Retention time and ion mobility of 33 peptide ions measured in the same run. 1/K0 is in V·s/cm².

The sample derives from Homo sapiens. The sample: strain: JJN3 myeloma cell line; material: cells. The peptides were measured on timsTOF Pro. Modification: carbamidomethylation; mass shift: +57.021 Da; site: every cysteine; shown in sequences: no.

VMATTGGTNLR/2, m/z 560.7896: 38.2 min, 1/K0 0.863
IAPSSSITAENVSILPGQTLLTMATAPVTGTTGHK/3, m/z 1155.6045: 106.6 min, 1/K0 1.139
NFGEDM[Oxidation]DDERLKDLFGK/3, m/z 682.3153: 77.8 min, 1/K0 0.899
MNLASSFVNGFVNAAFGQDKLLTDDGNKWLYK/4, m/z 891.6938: 112.9 min, 1/K0 1.078
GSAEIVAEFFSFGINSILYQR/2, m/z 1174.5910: 118.9 min, 1/K0 1.260
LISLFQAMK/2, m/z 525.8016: 89.8 min, 1/K0 0.860
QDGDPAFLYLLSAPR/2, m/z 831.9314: 103.6 min, 1/K0 1.059
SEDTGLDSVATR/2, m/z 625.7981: 45.0 min, 1/K0 0.898
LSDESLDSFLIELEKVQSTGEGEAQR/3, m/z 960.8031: 107.9 min, 1/K0 1.009
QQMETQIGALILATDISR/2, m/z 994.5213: 103.3 min, 1/K0 1.165
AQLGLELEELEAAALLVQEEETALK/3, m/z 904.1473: 118.7 min, 1/K0 1.138
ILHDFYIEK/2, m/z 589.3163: 59.3 min, 1/K0 0.911
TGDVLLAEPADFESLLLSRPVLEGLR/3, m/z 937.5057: 113.3 min, 1/K0 1.163
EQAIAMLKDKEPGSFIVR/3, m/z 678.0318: 76.9 min, 1/K0 0.884
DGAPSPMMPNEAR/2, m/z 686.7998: 52.9 min, 1/K0 0.925
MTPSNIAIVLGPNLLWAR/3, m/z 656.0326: 110.0 min, 1/K0 0.950
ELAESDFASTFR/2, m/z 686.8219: 77.2 min, 1/K0 0.940
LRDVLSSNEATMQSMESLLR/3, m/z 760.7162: 97.5 min, 1/K0 0.905
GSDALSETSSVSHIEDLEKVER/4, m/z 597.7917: 75.2 min, 1/K0 0.883
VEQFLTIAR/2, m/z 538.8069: 69.4 min, 1/K0 0.852
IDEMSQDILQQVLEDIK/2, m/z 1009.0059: 114.1 min, 1/K0 1.191
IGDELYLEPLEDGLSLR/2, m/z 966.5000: 106.7 min, 1/K0 1.175
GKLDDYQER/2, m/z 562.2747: 14.4 min, 1/K0 0.877
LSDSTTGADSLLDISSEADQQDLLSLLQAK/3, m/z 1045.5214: 112.7 min, 1/K0 1.081
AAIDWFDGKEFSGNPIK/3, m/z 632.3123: 92.6 min, 1/K0 0.863
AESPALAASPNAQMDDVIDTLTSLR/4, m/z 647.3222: 113.9 min, 1/K0 0.859
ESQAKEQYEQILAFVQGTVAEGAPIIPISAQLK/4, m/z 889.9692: 114.7 min, 1/K0 1.125
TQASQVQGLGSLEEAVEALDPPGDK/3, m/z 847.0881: 106.6 min, 1/K0 1.058
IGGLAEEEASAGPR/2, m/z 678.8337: 47.4 min, 1/K0 0.937
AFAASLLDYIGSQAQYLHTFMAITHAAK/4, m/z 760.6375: 114.1 min, 1/K0 0.971
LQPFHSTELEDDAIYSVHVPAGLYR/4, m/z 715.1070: 94.8 min, 1/K0 0.930
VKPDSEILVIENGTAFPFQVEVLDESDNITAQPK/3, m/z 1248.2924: 108.6 min, 1/K0 1.173
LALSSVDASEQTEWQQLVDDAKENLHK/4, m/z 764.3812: 100.0 min, 1/K0 0.965